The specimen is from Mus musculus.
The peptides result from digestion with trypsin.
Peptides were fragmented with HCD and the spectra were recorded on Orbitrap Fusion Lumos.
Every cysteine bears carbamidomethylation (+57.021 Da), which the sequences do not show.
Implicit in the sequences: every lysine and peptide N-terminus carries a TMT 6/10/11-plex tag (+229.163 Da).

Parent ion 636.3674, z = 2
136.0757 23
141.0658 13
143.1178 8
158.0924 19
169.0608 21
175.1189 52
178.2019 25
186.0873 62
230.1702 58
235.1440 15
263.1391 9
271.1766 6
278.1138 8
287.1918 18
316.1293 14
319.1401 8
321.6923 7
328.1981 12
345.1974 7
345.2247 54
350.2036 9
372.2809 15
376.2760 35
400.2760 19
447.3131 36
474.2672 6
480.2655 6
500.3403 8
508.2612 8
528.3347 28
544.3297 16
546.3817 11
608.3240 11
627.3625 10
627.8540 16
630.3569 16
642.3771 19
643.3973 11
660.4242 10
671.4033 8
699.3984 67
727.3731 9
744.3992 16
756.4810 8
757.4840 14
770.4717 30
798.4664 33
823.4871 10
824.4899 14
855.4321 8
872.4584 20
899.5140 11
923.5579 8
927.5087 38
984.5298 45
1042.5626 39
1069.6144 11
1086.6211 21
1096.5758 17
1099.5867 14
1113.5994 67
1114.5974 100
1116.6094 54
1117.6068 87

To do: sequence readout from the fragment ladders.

The precursor appears at m/z 636.3674 with charge 2+; its neutral mass is 1270.720 Da.

Beginning at water plus a proton (19.018), read the y ions from the C-terminus:
y1 175.1189: +156.1011 = R
y3 345.2247: +170.1058 = maybe A + V, or G + L/I; order not shown
y4 474.2672: +129.0425 = E
y ion 630.3569: +156.0897 = maybe R, or G + V; order not shown
y ion 744.3992: +114.0423 = N
y ion 872.4584: +128.0592 = Q
Subtracting the last y ion from MH+: 399.27 = maybe A + V, or G + L/I, after taking off the terminal +229.16; order not shown

Series: b; read from: N-terminus; start: a proton (1.007):
b1 287.1918: +286.1845 = G with the terminal +229.16
b2 400.2760: +113.0842 = L/I
b3 528.3347: +128.0587 = Q
b4 642.3771: +114.0424 = N
b5 699.3984: +57.0213 = G
b6 798.4664: +99.0680 = V
b7 927.5087: +129.0423 = E
b8 984.5298: +57.0211 = G
From the last b ion to the whole peptide (MH+, less water): 269.19 = maybe L/I + R; order not shown

From b 984.5298, y 175.1189 and the neutral mass: 113.09 = L/I

This spectrum was matched to GLQNGVEGLR, which has a computed mass of 1270.720 Da. Note that the steps do not separate L from I.

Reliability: 0.99
Peak identities: {"699.3984": "b5+", "230.1702": "tag ion", "345.2247": "y3+", "175.1189": "y1+", "984.5298": "b8+", "927.5087": "b7+", "798.4664": "b6+", "770.4717": "a6+", "528.3347": "b3+", "872.4584": "y8+", "642.3771": "b4+", "158.0924": "y1-NH3+", "400.2760": "b2+", "287.1918": "b1+", "627.8540": "p-NH3++", "630.3569": "y6+", "744.3992": "y7+", "372.2809": "a2+", "328.1981": "y3-NH3+", "899.5140": "a7+", "627.3625": "p-H2O++", "727.3731": "y7-NH3+", "855.4321": "y8-NH3+", "671.4033": "a5+", "500.3403": "a3+", "271.1766": "y2-NH3+", "474.2672": "y4+"}